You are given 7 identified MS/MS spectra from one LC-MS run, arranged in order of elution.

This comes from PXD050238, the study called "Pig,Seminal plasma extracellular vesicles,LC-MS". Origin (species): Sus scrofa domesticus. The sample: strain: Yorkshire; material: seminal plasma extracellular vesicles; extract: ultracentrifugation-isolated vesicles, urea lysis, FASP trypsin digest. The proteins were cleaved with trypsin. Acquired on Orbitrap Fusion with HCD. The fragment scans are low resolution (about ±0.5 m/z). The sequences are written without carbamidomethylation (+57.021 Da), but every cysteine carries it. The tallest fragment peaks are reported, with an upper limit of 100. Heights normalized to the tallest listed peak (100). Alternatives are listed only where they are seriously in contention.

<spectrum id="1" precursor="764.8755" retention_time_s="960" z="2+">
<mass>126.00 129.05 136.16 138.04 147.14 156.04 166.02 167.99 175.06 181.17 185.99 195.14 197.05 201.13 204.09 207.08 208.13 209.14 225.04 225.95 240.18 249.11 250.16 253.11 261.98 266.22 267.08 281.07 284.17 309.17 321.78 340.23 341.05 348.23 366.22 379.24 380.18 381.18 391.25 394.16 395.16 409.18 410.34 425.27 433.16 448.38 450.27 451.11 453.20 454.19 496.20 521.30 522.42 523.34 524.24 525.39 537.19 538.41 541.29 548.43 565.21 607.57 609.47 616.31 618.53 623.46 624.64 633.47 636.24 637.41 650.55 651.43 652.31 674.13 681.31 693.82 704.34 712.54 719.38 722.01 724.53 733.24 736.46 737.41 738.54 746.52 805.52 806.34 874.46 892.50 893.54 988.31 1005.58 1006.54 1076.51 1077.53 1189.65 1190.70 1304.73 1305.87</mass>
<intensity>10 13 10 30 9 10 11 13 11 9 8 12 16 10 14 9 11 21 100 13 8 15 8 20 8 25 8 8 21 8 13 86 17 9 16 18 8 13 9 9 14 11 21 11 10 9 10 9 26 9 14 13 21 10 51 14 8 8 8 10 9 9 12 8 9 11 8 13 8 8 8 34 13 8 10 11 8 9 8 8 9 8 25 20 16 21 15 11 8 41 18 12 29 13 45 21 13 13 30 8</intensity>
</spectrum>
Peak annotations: 129.05 -> y_1-H2O | 136.16 -> imm. Y | 147.14 -> y_1 | 197.05 -> a_2 | 207.08 -> b_2-H2O | 225.04 -> b_2 | 266.22 -> y_2-H2O | 284.17 -> y_2 | 340.23 -> b_3 | 395.16 -> y_3-H2O | 425.27 -> a_4 | 453.20 -> b_4 | 454.19 -> b_4 13C | 496.20 -> a_5 | 524.24 -> b_5 | 525.39 -> b_5 13C | 541.29 -> y_4 | 637.41 -> b_6 | 704.34 -> y_5 | 724.53 -> b_7 | 805.52 -> y_6 | 892.50 -> y_7 | 893.54 -> y_7 13C | 1005.58 -> y_8 | 1006.54 -> y_8 13C | 1076.51 -> y_9 | 1077.53 -> y_9 13C | 1189.65 -> y_10 | 1304.73 -> y_11 | 1305.87 -> y_11 13C
Proposed peptide: SHDLAISTYQEHK
Confidence in the match: 0.99
Calculated mass: 1527.7318 Da
Backbone bonds with an ion: 10 of 12
Observed mass: 1527.736 Da

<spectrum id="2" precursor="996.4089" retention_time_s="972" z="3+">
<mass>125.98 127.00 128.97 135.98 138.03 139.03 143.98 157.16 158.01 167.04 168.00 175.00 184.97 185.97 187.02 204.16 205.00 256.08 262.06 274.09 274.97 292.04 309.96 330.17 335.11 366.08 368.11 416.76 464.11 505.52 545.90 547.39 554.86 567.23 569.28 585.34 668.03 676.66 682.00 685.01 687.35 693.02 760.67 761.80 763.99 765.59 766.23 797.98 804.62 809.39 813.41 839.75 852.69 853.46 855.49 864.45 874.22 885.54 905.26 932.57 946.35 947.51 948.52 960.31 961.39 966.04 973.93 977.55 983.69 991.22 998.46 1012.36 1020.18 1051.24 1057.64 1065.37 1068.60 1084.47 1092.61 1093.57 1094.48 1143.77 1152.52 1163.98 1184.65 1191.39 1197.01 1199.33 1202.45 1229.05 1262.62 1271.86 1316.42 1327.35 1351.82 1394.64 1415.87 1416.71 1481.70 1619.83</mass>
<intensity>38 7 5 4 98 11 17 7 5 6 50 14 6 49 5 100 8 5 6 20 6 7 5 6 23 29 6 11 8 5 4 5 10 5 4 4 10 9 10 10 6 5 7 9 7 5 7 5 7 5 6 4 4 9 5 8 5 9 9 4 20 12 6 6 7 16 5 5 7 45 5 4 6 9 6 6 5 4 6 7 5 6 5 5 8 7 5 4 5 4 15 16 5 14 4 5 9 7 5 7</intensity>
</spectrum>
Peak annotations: 135.98 -> imm. Y | 157.16 -> y_1-H2O | 168.00 -> y_2²⁺ | 175.00 -> y_1 | 335.11 -> y_2 | 464.11 -> y_3 | 682.00 -> b_12²⁺ | 685.01 -> y_11²⁺ | 813.41 -> y_13²⁺ | 853.46 -> y_6 | 1057.64 -> y_17²⁺ | 1084.47 -> b_10-NH3 | 1191.39 -> y_21²⁺ | 1202.45 -> b_11 | 1262.62 -> b_22²⁺ or y_22-H2O²⁺ | 1271.86 -> y_22²⁺ | 1327.35 -> b_23²⁺ or y_23-H2O²⁺ | 1415.87 -> y_24²⁺
Proposed peptide: RCECGPGGQVTCQEGAACRPYEECR
Confidence in the match: 0.99
Calculated mass: 2986.1997 Da
Backbone bonds with an ion: 11 of 24
Observed mass: 2986.205 Da

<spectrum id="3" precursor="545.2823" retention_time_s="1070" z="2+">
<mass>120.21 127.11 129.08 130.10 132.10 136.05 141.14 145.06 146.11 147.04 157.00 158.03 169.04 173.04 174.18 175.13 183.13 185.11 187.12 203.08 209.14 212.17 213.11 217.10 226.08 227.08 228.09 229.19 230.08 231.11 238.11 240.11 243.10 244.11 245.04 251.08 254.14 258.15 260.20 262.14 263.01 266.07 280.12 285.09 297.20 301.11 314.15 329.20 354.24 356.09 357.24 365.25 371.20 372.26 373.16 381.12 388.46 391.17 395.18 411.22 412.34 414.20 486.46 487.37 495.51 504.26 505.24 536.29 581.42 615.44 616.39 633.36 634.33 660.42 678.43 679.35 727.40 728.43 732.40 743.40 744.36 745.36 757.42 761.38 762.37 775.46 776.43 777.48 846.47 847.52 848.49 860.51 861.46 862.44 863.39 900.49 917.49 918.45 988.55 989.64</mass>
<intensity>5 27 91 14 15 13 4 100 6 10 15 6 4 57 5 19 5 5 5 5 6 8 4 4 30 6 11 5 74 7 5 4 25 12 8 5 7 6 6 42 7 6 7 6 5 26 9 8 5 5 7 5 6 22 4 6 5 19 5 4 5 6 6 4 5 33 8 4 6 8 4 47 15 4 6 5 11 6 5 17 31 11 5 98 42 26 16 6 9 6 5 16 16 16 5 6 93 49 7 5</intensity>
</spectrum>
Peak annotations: 145.06 -> a_2 | 157.00 -> y_1-H2O | 173.04 -> b_2 | 175.13 -> y_1 | 212.17 -> b_3-H2O | 230.08 -> b_3 | 262.14 -> y_2 | 301.11 -> a_4 | 329.20 -> b_4 | 372.26 -> y_6-H2O²⁺ | 391.17 -> y_3 | 504.26 -> y_4 | 505.24 -> y_4 13C | 633.36 -> y_5 | 634.33 -> y_5 13C | 743.40 -> y_6-H2O | 744.36 -> y_6-NH3 | 745.36 -> y_6-NH3 13C | 761.38 -> y_6 | 762.37 -> y_6 13C | 860.51 -> y_7 | 917.49 -> y_8 | 918.45 -> y_8 13C | 988.55 -> y_9 | 989.64 -> y_9 13C
Proposed peptide: TAGVQELESR
Confidence in the match: 0.99
Calculated mass: 1088.5462 Da
Backbone bonds with an ion: 9 of 9
Observed mass: 1088.550 Da

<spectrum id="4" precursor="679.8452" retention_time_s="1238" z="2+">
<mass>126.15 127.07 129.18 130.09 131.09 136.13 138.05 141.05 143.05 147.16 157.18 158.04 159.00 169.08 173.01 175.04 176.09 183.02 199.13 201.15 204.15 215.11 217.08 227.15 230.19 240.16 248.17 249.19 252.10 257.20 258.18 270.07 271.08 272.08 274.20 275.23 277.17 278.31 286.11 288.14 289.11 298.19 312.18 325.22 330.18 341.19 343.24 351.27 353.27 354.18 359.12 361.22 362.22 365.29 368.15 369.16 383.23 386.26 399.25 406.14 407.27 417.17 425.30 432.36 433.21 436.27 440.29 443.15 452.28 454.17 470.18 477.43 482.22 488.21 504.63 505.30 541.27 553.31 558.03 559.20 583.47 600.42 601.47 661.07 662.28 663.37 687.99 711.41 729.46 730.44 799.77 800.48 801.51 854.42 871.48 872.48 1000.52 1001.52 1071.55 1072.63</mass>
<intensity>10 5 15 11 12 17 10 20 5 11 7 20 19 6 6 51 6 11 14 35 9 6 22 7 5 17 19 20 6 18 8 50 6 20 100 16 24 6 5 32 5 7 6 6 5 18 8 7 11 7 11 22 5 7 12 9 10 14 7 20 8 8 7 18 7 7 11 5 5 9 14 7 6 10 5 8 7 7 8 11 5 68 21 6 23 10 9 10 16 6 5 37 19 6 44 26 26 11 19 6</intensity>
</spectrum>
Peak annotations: 129.18 -> y_1-H2O | 131.09 -> a_2 | 141.05 -> b_2-H2O | 147.16 -> y_1 | 230.19 -> y_2-H2O | 248.17 -> y_2 | 270.07 -> b_3-H2O | 288.14 -> b_3 | 341.19 -> b_4-H2O | 343.24 -> y_3-H2O | 359.12 -> b_4 | 361.22 -> y_3 | 362.22 -> y_3 13C | 365.29 -> y_7²⁺ | 432.36 -> y_4 | 433.21 -> y_4 13C | 436.27 -> y_9²⁺ | 470.18 -> b_5-H2O | 488.21 -> b_5 | 541.27 -> b_6-H2O | 559.20 -> b_6 | 600.42 -> y_6 | 601.47 -> y_6 13C | 711.41 -> y_7-H2O | 729.46 -> y_7 | 730.44 -> y_7 13C | 800.48 -> y_8 | 801.51 -> y_8 13C | 854.42 -> y_9-NH3 | 871.48 -> y_9 | 872.48 -> y_9 13C | 1000.52 -> y_10 | 1001.52 -> y_10 13C | 1071.55 -> y_11 | 1072.63 -> y_11 13C
Proposed peptide: ASEAEAAEPAALTK
Confidence in the match: 0.99
Calculated mass: 1357.6725 Da
Backbone bonds with an ion: 10 of 13
Species: Sus scrofa
Observed mass: 1357.676 Da

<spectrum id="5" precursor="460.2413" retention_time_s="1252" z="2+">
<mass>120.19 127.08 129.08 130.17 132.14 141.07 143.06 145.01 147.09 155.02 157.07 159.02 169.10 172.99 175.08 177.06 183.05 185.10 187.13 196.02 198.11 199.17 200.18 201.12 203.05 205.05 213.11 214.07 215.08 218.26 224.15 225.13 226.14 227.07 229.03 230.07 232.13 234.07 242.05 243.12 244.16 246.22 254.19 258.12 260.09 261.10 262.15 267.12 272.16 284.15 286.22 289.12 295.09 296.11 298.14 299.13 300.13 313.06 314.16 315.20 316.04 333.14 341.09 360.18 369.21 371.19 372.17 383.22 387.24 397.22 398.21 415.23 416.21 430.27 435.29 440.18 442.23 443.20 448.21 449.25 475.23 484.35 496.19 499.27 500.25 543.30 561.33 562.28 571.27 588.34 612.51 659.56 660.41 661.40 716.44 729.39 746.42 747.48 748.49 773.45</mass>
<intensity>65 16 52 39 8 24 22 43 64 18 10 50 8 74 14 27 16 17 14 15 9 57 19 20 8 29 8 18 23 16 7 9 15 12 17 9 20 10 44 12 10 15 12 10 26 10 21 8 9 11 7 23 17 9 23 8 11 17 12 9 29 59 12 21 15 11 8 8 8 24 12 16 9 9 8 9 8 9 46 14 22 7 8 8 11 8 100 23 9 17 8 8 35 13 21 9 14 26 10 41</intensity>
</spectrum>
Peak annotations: 129.08 -> y_1-H2O | 145.01 -> a_2 | 147.09 -> y_1 | 155.02 -> b_2-H2O | 172.99 -> b_2 | 232.13 -> a_3 | 242.05 -> b_3-H2O | 246.22 -> y_2 | 260.09 -> b_3 | 333.14 -> y_3 | 430.27 -> y_4-H2O | 448.21 -> y_4 | 449.25 -> y_4 13C | 543.30 -> y_5-H2O | 561.33 -> y_5 | 562.28 -> y_5 13C | 660.41 -> y_6 | 661.40 -> y_6 13C | 729.39 -> y_7-H2O | 747.48 -> y_7 | 748.49 -> y_7 13C | 773.45 -> b_8
Proposed peptide: DGSVIDSVK
Confidence in the match: 0.99
Calculated mass: 918.4658 Da
Backbone bonds with an ion: 7 of 8
Observed mass: 918.468 Da

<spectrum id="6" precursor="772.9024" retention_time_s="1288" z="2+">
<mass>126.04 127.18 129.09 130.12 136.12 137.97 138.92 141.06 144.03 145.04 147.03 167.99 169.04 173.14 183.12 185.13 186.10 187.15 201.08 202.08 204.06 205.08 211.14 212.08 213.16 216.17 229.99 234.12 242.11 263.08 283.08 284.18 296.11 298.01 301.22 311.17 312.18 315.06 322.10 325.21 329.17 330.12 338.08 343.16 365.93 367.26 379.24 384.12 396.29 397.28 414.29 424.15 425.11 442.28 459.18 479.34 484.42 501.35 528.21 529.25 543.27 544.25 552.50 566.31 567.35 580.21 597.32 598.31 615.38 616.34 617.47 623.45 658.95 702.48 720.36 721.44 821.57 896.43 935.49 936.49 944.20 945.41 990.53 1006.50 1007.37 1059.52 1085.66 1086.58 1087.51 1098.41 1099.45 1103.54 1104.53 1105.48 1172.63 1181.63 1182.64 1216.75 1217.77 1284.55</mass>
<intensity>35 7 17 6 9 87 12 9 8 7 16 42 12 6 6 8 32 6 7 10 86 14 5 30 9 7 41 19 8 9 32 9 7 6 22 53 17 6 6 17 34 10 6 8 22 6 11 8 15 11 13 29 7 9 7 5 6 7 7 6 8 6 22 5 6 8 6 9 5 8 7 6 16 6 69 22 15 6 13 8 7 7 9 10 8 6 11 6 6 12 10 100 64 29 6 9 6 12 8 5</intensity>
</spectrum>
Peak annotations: 129.09 -> b_2 | 147.03 -> y_1 | 202.08 -> a_3 | 212.08 -> b_3-H2O | 216.17 -> y_2-H2O | 229.99 -> b_3 | 234.12 -> y_2 | 301.22 -> a_4 | 311.17 -> b_4-H2O | 329.17 -> b_4 | 414.29 -> a_5 | 442.28 -> b_5 | 479.34 -> y_5 | 552.50 -> y_12²⁺ | 566.31 -> y_6 | 720.36 -> y_8 | 721.44 -> y_8 13C | 935.49 -> y_10 | 936.49 -> y_10 13C | 1006.50 -> y_11 | 1007.37 -> y_11 13C | 1103.54 -> y_12 | 1104.53 -> y_12 13C | 1216.75 -> y_13 | 1217.77 -> y_13 13C
Proposed peptide: GATVLPANTPGSTGSSK
Confidence in the match: 0.99
Calculated mass: 1543.7842 Da
Backbone bonds with an ion: 11 of 16
Observed mass: 1543.790 Da

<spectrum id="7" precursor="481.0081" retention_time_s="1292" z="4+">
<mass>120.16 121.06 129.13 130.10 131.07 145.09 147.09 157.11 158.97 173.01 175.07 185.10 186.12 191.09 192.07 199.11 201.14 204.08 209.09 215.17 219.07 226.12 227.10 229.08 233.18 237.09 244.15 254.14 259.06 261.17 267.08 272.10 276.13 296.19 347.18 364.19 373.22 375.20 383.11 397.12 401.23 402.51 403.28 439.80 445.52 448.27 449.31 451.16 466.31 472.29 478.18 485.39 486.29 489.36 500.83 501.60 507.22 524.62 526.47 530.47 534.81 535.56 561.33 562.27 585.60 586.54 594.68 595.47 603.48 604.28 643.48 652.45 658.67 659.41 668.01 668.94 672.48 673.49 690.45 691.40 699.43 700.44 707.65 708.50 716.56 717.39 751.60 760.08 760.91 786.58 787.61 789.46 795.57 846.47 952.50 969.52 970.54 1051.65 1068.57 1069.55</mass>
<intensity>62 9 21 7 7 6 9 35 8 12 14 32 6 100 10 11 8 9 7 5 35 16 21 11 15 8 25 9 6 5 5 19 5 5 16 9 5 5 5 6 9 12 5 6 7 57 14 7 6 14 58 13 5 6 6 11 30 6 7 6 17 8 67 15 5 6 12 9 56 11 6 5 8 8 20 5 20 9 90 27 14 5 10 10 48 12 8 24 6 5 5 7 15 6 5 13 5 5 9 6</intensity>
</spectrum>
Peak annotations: 120.16 -> imm. F | 129.13 -> y_1-H2O | 147.09 -> y_1 | 191.09 -> a_2 | 201.14 -> b_2-H2O | 204.08 -> y_2 | 219.07 -> b_2 | 375.20 -> y_4 | 478.18 -> y_13³⁺ | 485.39 -> y_9²⁺ | 489.36 -> y_5 | 507.22 -> y_14³⁺ | 534.81 -> y_10²⁺ | 603.48 -> y_11²⁺ | 668.01 -> y_12²⁺ | 699.43 -> y_7 | 700.44 -> y_7 13C | 716.56 -> y_13²⁺ | 760.08 -> y_14²⁺ | 795.57 -> y_15²⁺ | 952.50 -> b_9 | 969.52 -> y_9 | 970.54 -> y_9 13C | 1068.57 -> y_10 | 1069.55 -> y_10 13C
Proposed peptide: AFLASPEHVNRPINGNGK
Confidence in the match: 0.98
Calculated mass: 1919.9966 Da
Backbone bonds with an ion: 13 of 17
Observed mass: 1920.003 Da